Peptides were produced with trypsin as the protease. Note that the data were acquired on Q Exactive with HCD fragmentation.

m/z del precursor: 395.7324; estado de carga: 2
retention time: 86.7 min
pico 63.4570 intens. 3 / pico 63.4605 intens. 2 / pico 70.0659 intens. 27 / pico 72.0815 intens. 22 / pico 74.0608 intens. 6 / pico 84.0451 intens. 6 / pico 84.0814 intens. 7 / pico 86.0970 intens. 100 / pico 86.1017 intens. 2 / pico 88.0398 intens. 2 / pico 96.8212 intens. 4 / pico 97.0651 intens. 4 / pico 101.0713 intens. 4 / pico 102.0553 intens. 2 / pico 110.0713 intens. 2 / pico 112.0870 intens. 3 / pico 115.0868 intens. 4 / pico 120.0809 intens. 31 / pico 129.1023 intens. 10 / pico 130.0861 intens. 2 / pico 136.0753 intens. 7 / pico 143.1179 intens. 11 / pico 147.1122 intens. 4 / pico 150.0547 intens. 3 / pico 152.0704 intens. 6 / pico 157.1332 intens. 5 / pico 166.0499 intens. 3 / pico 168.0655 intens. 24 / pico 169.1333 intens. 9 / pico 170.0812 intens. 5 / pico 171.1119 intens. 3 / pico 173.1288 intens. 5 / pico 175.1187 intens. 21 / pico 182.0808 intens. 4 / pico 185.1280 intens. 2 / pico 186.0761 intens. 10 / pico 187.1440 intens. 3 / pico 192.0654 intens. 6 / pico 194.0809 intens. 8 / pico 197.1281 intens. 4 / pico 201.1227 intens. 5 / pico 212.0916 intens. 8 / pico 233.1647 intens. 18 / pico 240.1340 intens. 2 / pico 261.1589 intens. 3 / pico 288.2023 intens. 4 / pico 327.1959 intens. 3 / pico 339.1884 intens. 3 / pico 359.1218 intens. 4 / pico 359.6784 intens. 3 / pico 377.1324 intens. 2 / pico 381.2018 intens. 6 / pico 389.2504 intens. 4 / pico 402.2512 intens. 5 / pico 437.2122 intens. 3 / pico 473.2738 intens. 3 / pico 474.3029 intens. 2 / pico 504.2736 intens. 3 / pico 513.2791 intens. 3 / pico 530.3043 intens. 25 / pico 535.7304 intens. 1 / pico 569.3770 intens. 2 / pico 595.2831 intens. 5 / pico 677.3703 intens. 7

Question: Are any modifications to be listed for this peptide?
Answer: No modifications to list.

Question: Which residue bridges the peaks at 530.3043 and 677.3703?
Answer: They sit 147.0660 apart, and that matches phenylalanine (F) (residue mass 147.0684).

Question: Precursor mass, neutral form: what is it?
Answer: It is 789.450 Da, since (m/z − 1.00728) × 2 gives that value.

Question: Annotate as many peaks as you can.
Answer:
175.12 y1
288.20 y2
530.30 y5
677.37 y6
339.19 y6^2
261.16 b2
513.28 y5-NH3
233.16 a2
86.10 immonium L/I
112.09 immonium R-NH3
120.08 immonium F

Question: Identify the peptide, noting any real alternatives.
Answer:
- IFGANIR: very strong, 98%

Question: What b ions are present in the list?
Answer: b2.

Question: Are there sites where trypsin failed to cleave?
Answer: Zero missed sites.

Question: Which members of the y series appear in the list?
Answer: y1, y2, y5 and y6.

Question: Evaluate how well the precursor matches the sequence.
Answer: The mass error is +0.7 ppm, as the calculated m/z is 395.7321.